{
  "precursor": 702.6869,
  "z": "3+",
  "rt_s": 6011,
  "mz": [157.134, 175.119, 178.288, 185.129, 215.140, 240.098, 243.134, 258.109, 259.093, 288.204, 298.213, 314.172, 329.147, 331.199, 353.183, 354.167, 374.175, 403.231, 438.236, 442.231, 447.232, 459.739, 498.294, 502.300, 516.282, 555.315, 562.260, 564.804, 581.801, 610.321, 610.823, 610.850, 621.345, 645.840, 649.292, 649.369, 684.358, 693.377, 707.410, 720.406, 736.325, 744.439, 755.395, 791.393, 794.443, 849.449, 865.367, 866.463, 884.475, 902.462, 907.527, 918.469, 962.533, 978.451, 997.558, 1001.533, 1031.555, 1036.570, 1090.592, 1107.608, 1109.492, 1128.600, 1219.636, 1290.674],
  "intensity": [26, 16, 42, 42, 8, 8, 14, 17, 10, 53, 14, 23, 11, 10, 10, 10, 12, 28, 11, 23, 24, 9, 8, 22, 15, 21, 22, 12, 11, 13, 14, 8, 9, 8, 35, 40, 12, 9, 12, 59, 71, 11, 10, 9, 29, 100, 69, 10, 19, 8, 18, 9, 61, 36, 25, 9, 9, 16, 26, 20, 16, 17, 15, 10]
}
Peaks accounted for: y7 (736.325) | y8 (865.367) | y9 (978.451) | y6 (649.292) | b9 (997.558) | y4 (447.232) | y5 (562.260) | b8 (884.475) | b10 (1128.600) | y1 (175.119) | y10 (1109.492) | internal LAL (298.213) | internal MLE (374.175) | b3-H2O (354.167) | b8-H2O (866.463) | b2 (259.093)
Plausible peptides:
* EEILQSLALMLESSDGSQR	high, 99%
Molecular formula: C87H148N24O34S; Calculated mass: 2105.0310 Da; Mass error: +3.7 ppm; Intensity explained: 30%; Species: Escherichia coli

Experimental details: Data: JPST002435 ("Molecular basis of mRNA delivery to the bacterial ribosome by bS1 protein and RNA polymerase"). In terms of species, the sample is from Escherichia coli. Digestion enzyme: trypsin. Peptides were fragmented with HCD and the spectra were recorded on Orbitrap Fusion Lumos.